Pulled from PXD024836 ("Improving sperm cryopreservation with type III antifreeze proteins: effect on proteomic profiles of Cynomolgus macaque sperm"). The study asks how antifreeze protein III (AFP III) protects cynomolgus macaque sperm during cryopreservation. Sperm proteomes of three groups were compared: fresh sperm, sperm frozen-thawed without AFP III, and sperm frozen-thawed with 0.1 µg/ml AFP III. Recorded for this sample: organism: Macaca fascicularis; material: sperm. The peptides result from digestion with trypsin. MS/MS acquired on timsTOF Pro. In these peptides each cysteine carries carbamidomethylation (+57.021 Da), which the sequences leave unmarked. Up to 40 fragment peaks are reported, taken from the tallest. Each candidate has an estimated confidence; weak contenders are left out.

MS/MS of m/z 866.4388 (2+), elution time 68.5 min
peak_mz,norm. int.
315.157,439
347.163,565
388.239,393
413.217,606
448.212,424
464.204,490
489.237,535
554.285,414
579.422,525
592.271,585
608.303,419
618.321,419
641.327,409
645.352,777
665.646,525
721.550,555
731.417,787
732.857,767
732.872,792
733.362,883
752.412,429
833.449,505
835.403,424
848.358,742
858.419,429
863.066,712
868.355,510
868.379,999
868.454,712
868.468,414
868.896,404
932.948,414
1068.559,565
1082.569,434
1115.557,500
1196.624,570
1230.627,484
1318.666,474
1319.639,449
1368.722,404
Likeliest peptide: PGLFSYAQHIASIDGR
Reliability: 0.75
Runners-up: other [0.25]
Observed mass: 1730.863 Da
Peak labels: y3 at 347.163, y6 at 618.321, y7 at 731.417, y8 at 868.468, y11 at 1230.627, y13²⁺ at 732.872